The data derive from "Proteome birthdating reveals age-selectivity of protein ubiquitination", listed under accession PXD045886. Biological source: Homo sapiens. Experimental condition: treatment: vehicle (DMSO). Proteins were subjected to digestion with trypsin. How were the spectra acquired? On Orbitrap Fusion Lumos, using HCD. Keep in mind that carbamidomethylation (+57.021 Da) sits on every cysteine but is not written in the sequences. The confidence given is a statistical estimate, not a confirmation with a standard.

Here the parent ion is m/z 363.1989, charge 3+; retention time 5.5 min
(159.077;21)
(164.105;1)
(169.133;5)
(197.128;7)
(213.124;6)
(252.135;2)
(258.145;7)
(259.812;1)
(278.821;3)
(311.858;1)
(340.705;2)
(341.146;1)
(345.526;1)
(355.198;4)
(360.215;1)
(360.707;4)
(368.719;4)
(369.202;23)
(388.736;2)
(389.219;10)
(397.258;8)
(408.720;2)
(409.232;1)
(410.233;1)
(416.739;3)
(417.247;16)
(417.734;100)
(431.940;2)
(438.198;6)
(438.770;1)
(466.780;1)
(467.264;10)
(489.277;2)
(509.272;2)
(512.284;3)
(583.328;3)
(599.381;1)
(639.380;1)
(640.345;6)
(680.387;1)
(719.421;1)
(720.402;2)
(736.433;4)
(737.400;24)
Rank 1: none found
Precursor neutral mass: 1086.575 Da